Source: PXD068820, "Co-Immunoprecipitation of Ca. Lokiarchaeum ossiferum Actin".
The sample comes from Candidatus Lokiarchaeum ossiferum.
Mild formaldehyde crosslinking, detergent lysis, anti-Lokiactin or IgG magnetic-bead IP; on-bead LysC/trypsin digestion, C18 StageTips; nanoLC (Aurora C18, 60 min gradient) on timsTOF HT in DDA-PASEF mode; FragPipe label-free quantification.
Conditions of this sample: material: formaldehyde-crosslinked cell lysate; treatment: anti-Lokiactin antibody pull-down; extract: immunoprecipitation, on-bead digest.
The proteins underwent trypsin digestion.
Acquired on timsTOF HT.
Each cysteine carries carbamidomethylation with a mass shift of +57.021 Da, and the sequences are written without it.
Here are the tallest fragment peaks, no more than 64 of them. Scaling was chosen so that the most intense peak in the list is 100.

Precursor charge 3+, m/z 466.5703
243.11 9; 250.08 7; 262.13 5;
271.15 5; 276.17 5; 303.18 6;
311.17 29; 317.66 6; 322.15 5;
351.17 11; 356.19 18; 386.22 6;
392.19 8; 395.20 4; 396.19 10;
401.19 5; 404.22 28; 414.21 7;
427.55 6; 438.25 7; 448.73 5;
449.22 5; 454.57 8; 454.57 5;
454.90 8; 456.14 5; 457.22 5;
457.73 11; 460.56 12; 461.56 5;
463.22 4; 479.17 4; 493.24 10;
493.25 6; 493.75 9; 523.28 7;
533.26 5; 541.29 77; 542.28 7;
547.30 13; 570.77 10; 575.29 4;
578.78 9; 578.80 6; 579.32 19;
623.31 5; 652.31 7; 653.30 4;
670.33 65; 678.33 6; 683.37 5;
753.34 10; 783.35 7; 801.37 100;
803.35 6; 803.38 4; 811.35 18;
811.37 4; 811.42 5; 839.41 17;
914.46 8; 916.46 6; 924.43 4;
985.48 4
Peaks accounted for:
- 303.18: y3
- 404.22: y4
- 541.29: y5
- 271.15: y5 2+
- 670.33: y6
- 801.37: y7
- 401.19: y7 2+
- 914.46: y8
- 457.73: y8 2+
- 985.48: y9
- 493.25: y9 2+
- 578.78: y11 2+
- 386.22: y4-H2O
- 523.28: y5-H2O
- 652.31: y6-H2O
- 653.30: y6-NH3
- 783.35: y7-H2O
- 392.19: y7-H2O 2+
- 448.73: y8-H2O 2+
- 449.22: y8-NH3 2+
- 395.20: b4-H2O
- 396.19: b4-NH3
- 579.32: b6-H2O
- 839.41: b8-H2O
- 460.56: parent-H2O 3+
- 243.11: int GNA
- 356.19: int IGNA
Candidate peptides: {"QIGNAIMEHTGAR": "99%"}
Modifications: none
Molecular formula: C57H96N20O19S
Calculated mass: 1396.6881 Da
Intensity explained: 63%
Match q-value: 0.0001
Source protein: GTP cyclohydrolase 1 (folE, A0ABY6HWY0)
Species: Candidatus Lokiarchaeum
Precursor neutral mass: 1396.689 Da
Stretches of unproven order: Q1-I2, G3-N4, G11-R13